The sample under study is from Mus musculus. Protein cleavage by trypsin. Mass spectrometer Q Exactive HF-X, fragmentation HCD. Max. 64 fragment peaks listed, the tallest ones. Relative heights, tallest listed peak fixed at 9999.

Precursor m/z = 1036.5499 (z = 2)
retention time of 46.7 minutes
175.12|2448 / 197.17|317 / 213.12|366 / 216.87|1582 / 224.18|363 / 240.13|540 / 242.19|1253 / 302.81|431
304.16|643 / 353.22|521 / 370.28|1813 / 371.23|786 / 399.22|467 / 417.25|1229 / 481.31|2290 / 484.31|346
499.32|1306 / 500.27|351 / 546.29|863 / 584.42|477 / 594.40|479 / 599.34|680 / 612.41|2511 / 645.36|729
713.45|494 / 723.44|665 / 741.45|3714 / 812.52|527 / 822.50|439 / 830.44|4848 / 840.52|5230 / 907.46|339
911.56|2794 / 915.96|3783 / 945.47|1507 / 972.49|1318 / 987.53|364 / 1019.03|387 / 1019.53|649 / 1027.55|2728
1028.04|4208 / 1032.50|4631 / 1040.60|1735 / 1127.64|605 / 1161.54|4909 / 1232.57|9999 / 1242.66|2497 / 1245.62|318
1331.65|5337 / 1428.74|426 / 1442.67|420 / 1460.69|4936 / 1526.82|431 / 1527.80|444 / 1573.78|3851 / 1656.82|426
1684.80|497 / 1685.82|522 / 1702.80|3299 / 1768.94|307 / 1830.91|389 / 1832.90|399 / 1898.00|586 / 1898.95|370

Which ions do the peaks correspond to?
mz,ion
175.12,y1
304.16,y2
417.25,y3
546.29,y4
645.36,y5
830.44,y7
945.47,y8
1032.50,y9
1161.54,y10
1232.57,y11
1331.65,y12
1460.69,y13
1573.78,y14
1702.80,y15
1830.91,y16
915.96,y16++
972.49,y17++
242.19,b2
370.28,b3
499.32,b4
612.41,b5
741.45,b6
840.52,b7
911.56,b8
1040.60,b9
1127.64,b10
1242.66,b11
1526.82,b14
1768.94,b16
1898.00,b17
1442.67,y13-H2O
1684.80,y15-H2O
224.18,b2-H2O
481.31,b4-H2O
594.40,b5-H2O
723.44,b6-H2O
822.50,b7-H2O
584.42,a5
713.45,a6
812.52,a7
1027.55,precursor-H2O++
1028.04,precursor-NH3++
353.22,internal LKE-H2O
371.23,internal LKE
484.31,internal LKEL

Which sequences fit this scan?
KLKELEVAESDGQVELER - secure

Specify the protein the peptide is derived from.
Hsp90 co-chaperone Cdc37 (Cdc37, Q61081), residues 67 to 84.

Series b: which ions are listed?
b2, b3, b4, b5, b6, b7, b8, b9, b10, b11, b14, b16 and b17.

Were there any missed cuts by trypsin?
Missed sites: 2, after K1 and K3.

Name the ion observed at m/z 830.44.
The peak at m/z 830.44 is the ion y7, which here means the last 7 residues (GQVELER), charge 1+.